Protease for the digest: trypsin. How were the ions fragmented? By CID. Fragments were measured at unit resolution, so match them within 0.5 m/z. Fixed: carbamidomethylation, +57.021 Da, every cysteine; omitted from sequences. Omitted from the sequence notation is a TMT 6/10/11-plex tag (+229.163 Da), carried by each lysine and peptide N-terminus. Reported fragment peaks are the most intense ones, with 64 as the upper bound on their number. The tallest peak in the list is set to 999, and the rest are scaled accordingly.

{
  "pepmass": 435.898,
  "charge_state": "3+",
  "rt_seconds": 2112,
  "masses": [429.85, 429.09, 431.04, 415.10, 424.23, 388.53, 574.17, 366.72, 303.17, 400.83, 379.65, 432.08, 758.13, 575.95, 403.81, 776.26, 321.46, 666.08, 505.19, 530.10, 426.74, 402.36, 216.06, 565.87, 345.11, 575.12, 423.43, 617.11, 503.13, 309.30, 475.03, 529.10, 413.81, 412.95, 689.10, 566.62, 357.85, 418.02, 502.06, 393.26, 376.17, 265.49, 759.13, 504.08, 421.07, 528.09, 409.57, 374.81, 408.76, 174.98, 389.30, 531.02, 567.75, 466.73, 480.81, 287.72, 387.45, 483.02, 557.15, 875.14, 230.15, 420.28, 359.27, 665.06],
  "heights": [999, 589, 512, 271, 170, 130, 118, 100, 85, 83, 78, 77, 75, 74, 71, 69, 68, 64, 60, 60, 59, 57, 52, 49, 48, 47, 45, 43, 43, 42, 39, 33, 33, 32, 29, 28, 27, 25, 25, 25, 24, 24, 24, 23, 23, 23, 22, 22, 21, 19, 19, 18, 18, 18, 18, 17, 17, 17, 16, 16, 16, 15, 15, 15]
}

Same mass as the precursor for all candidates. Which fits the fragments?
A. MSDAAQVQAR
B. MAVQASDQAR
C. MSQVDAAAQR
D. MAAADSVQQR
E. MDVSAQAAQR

D fits best.

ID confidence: very strong
Marked peaks: 429.85 = p-H2O 3+, 415.10 = b2-NH3, 388.53 = b6 2+, 574.17 = b4, 366.72 = y6 2+, 303.17 = y2, 776.26 = b6, 530.10 = y4, 345.11 = b5 2+, 575.12 = b4 iso1, 617.11 = y5, 503.13 = b3, 531.02 = y4 iso1